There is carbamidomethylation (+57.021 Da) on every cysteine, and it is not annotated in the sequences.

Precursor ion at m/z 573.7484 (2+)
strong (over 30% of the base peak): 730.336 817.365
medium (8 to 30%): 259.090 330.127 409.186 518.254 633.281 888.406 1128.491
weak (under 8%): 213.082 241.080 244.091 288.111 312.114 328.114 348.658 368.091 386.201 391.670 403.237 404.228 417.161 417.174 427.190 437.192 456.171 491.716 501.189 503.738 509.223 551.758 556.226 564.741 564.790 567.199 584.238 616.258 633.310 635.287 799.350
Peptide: (ac)-SEASPDDQGAK (99%)
Mods: acetylation on the N-terminus
Theoretical neutral mass: 1145.4837 Da
Precursor mass error: -1.2 ppm
Source protein: Inner membrane-spanning protein YciB (yciB, A0A0H3CE37)
Neutral mass: 1145.482 Da
Fragment matches: y(4) (403.237), y(5) (518.254), y(6) (633.281), y(7) (730.336), y(8) (817.365), y(8)++ (409.186), y(9) (888.406), y(10)++ (509.223), b(2) (259.090), b(3) (330.127), b(4) (417.161), y(4)-NH3 (386.201), y(6)-NH3 (616.258), y(8)-H2O (799.350), b(2)-H2O (241.080), b(3)-H2O (312.114), prec-H2O++ (564.741), DQ internal (244.091), PDD internal (328.114), PDDQ internal (456.171)

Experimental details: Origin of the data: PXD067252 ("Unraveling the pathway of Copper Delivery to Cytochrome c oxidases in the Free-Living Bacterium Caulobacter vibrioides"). Sample source (organism): Caulobacter vibrioides NA1000. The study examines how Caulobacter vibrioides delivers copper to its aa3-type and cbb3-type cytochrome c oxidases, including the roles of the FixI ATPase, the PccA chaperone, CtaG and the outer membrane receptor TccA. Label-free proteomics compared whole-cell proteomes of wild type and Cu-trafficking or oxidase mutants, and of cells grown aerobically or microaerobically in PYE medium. The sample: strain: NA1000; material: whole cells. Protein digestion was performed with trypsin. Instrument | timsTOF Pro.